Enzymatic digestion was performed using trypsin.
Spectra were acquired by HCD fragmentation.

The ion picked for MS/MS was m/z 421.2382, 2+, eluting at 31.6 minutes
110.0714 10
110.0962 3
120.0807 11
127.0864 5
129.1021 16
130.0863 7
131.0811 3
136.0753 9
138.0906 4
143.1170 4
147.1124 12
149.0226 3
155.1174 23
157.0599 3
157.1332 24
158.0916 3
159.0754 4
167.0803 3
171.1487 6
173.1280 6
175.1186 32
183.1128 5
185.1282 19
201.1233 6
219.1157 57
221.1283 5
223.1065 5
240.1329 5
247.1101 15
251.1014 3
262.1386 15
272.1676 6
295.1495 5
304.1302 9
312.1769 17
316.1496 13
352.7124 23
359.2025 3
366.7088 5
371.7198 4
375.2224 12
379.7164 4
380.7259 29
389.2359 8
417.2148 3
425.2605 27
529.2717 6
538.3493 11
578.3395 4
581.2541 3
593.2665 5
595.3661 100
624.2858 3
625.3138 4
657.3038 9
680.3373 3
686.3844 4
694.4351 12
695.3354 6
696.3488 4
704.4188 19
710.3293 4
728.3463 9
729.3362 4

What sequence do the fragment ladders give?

Converting the precursor at m/z 421.2382 (2+) to neutral mass gives 840.462 Da.

The y series is read from the C-terminus and starts from water plus a proton (19.018):
y1 175.1186: +156.1008 = R
y2 312.1769: +137.0583 = H
y3 425.2605: +113.0836 = L/I
y4 538.3493: +113.0888 = L/I
y5 595.3661: +57.0168 = G
y6 694.4351: +99.0690 = V
Mass difference, last y ion to MH+: 147.03 = M(+15.99)

b ions in order from the N-terminus, measured from a proton (1.007):
b2 247.1101: +246.1028 = possibly M(+15.99) + V (order not shown)
b3 304.1302: +57.0201 = G
b4 417.2148: +113.0846 = L/I
Mass difference, last b ion to MH+ minus H2O: 406.24 = a gap (residues unknown)

Matched peptide: M(+15.99)VGIIHR. Calculated mass: 840.464 Da. Note that the steps do not separate L from I.

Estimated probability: 0.99
Ions assigned: 175.1186 -> y1, 312.1769 -> y2, 425.2605 -> y3, 538.3493 -> y4, 595.3661 -> y5, 694.4351 -> y6, 247.1101 -> b2, 304.1302 -> b3, 417.2148 -> b4, 158.0916 -> y1-NH3, 295.1495 -> y2-NH3, 578.3395 -> y5-NH3, 183.1128 -> b2-CH4SO, 240.1329 -> b3-CH4SO, 219.1157 -> a2, 389.2359 -> p-CH4SO^2, 110.0714 -> H immonium